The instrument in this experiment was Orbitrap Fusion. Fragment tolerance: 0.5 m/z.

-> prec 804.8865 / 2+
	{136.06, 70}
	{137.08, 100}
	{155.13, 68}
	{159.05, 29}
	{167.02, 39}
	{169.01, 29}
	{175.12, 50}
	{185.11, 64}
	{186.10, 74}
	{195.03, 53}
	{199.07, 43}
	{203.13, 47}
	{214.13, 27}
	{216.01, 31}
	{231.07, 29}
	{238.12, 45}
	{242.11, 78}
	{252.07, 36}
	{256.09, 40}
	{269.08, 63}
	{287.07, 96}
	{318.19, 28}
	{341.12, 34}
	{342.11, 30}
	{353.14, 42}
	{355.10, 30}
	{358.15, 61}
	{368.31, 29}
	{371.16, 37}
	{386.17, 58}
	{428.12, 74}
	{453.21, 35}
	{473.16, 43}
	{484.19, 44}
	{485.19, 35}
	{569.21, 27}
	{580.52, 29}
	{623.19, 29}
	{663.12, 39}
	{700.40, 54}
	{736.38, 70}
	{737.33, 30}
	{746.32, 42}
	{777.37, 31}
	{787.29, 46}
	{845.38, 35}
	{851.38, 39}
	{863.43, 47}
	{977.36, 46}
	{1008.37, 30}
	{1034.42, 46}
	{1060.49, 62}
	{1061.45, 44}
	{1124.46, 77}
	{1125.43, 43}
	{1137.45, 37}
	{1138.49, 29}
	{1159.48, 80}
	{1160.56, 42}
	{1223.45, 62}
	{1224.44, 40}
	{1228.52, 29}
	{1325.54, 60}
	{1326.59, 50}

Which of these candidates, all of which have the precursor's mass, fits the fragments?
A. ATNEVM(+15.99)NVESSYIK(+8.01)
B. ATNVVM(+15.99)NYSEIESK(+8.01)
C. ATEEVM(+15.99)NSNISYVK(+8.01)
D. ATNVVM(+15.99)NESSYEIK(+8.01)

B = ATNVVM(+15.99)NYSEIESK(+8.01). Totals of matched b and y ions: 2 for A, 13 for B, 1 for C and 9 for D.

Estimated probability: 95%
Fragment matches: {"136.06": "Imm-Y", "137.08": "y1-H2O", "155.13": "y1", "242.11": "y2", "269.08": "b3-H2O", "287.07": "b3", "371.16": "y3", "386.17": "b4", "484.19": "y4", "700.40": "y6", "746.32": "b7", "863.43": "y7", "977.36": "y8", "1124.46": "y9", "1223.45": "y10", "1224.44": "y10 isotope"}